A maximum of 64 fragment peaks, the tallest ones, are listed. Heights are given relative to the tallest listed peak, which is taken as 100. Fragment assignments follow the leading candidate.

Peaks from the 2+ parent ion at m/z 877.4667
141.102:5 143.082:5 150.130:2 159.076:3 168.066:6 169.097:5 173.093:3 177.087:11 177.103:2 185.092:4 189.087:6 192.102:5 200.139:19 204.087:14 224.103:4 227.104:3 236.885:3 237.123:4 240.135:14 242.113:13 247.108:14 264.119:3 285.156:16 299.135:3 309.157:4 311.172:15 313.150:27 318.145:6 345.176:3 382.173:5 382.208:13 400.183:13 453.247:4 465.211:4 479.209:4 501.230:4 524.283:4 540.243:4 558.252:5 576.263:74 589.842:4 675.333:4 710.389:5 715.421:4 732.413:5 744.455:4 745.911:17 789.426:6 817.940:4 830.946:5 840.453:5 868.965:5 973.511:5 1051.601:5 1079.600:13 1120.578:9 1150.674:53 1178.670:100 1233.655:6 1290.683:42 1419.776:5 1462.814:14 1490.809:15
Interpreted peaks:
y2 +TG	177.087
y3 +S	264.119
y6 +SGA	479.209
y7 +P	576.263
y8 +V	675.333
y11 +RAA	973.511
y12 +F	1120.578
y13 +L	1233.655
y14 +G	1290.683
b10	1079.600
b11 +V	1178.670
b11++	589.842
b14 +PSG	1419.776
b14++	710.389
b15 +A	1490.809
b15++	745.911
b16++ +S	789.426
y2-H2O	159.076
y7-H2O	558.252
b2-H2O	247.108
b3-H2O	318.145
b17-H2O++	830.946
a2	237.123
a10	1051.601
a11	1150.674
a15	1462.814
int. AA	143.082
int. TA	173.093
int. PS	185.092
int. ST	189.087
int. AK	200.139
int. PSG-H2O	224.103
int. PSG	242.113
int. PSGA	313.150
int. PSGAS	400.183
int. PSGAST	501.230
Possible peptides:
1. YTAKGLFRAAVPSGASTG - 99%
Modified residues: none | Chemical formula: C78H124N22O24 | Intensity explained: 77% | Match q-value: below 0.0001 | Neutral mass: 1752.919 Da

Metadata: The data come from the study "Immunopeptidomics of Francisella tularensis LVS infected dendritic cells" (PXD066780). A protease was not used on the sample before the peptides were measured. Instrument = Q Exactive.